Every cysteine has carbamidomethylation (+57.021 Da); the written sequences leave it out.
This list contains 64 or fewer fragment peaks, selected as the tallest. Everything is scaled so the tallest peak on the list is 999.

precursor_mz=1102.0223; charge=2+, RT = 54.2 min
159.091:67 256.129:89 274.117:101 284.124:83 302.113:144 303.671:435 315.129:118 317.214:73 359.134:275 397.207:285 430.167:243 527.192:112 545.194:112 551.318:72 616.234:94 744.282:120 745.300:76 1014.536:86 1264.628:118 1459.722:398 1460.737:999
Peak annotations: 317.214: y(3) +VAK, 551.318: y(5) +AY, 1459.722: y(13), 302.113: b(2) +DW, 359.134: b(3) +G, 430.167: b(4) +A, 545.194: b(5) +D, 616.234: b(6) +A, 744.282: b(7) +Q, 527.192: b(5)-H2O, 274.117: a(2), 315.129: int DAQ, 159.091: imm. W
ID: DWGADAQPVYSALYDAYVAK
Confidence in the match: 0.45
Alternative assignments: DWGADAQPVYSAIYDAYVAK 0.45

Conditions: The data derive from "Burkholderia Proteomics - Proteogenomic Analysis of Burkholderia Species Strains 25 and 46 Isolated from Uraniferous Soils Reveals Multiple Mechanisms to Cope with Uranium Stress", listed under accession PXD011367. The biological material was derived from Burkholderia sp. H5.7(2011). Recorded for this sample: strain: SRS-46; genome: SAMN08567954; material: cells; treatment: untreated (no uranium); dose: 0 µM uranium; time: 1 day; medium: 4 M medium with 0.04% yeast extract. Digestion: trypsin. The mass spectrometer was Q Exactive.